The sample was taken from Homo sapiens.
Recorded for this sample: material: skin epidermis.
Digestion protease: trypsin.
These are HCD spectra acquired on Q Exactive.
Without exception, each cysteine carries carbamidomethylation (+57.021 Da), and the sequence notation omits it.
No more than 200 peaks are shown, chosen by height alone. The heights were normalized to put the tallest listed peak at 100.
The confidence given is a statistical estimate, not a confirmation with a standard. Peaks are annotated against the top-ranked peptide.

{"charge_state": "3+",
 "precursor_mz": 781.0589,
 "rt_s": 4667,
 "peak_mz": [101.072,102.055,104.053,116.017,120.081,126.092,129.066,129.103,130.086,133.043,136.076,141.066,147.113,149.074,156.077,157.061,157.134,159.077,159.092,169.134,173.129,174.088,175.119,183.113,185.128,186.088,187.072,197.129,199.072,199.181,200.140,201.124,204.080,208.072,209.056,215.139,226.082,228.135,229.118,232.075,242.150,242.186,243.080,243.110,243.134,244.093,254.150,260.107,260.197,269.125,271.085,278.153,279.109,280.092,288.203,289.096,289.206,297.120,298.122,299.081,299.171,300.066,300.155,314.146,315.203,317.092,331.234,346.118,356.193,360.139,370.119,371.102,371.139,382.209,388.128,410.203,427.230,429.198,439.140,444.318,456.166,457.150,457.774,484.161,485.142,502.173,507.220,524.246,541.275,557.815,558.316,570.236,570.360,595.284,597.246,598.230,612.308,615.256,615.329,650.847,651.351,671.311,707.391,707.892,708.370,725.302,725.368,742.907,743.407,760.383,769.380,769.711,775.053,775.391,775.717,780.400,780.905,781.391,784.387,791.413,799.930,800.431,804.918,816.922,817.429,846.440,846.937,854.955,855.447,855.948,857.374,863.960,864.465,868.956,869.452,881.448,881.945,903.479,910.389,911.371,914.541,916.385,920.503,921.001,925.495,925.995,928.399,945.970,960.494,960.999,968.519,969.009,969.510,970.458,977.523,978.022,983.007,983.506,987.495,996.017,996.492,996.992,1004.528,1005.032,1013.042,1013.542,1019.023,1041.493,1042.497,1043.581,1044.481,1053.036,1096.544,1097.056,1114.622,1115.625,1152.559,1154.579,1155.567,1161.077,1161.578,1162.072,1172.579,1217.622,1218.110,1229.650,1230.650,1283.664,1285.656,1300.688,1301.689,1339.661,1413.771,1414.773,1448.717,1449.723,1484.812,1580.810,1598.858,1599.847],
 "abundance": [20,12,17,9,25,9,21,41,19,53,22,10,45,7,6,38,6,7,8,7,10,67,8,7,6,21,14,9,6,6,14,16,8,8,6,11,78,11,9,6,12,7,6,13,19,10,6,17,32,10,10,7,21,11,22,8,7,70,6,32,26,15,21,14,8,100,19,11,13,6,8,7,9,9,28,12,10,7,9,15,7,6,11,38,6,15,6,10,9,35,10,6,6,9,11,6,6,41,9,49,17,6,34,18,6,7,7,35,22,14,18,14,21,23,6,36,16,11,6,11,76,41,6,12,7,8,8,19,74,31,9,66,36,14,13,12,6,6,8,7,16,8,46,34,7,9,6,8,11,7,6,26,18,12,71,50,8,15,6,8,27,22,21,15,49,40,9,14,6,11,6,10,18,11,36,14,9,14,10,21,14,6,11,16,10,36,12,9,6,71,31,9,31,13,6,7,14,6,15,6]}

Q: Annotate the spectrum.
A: 101.072 [imm(Q)], 102.055 [imm(E)], 129.066 [a_1], 129.103 [y_1-H2O], 130.086 [y_1-NH3], 133.043 [imm(C(cam))], 147.113 [y_1], 157.061 [b_1], 157.134 [int(AI-CO)], 159.077 [int(AD-CO)], 185.128 [int(AI)], 186.088 [int(AN)], 187.072 [int(AD)], 200.140 [int(NL-CO)], 204.080 [int(CA-CO)], 215.139 [int(EL-CO)], 228.135 [int(NL)], 232.075 [int(CA)], 242.150 [int(LQ)], 242.186 [y_2-H2O], 243.110 [int(QN)], 243.134 [int(EL)], 260.197 [y_2], 289.096 [a_2], 299.081 [b_2-H2O], 299.171 [int(ANL)], 300.066 [b_2-NH3], 300.155 [int(IAD)], 314.146 [int(QNA)], 317.092 [b_2], 331.234 [y_3], 346.118 [int(CAN)], 356.193 [int(NLQ)], 370.119 [b_3-H2O], 371.102 [b_3-NH3], 388.128 [b_3], 427.230 [int(ANLQ)], 444.318 [y_4], 457.774 [y_8++], 484.161 [b_4-H2O], 485.142 [b_4-NH3], 502.173 [b_4], 557.815 [y_10++], 558.316 [y_10++ M+1], 597.246 [b_5-H2O], 598.230 [b_5-NH3], 615.256 [b_5], 615.329 [y_11++], 650.847 [y_12++], 651.351 [y_12++ M+1], 707.391 [y_13++], 707.892 [y_13++ M+1], 725.302 [b_6-H2O], 742.907 [y_14++], 743.407 [y_14++ M+1], 775.053 [precursor-H2O+++], 775.391 [precursor-H2O+++ M+1], 791.413 [y_15-NH3++], 799.930 [y_15++], 800.431 [y_15++ M+1], 854.955 [y_16-H2O++], 855.447 [y_16-NH3++], 855.948 [y_16-NH3++ M+1], 863.960 [y_16++], 864.465 [y_16++ M+1], 910.389 [b_8-H2O], 911.371 [b_8-NH3], 914.541 [y_8], 920.503 [y_17++], 921.001 [y_17++ M+1], 928.399 [b_8], 968.519 [y_18-H2O++], 969.009 [y_18-NH3++], 969.510 [y_18-NH3++ M+1], 977.523 [y_18++], 978.022 [y_18++ M+1], 1004.528 [y_19-NH3++], 1005.032 [y_19-NH3++ M+1], 1013.042 [y_19++], 1013.542 [y_19++ M+1], 1043.581 [y_9], 1114.622 [y_10], 1115.625 [y_10 M+1], 1229.650 [y_11], 1230.650 [y_11 M+1], 1283.664 [y_12-NH3], 1300.688 [y_12], 1301.689 [y_12 M+1], 1413.771 [y_13], 1414.773 [y_13 M+1], 1484.812 [y_14], 1598.858 [y_15]

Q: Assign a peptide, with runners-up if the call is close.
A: (fo)-QCANLQNAIADAEQRGELALK
Match confidence: strong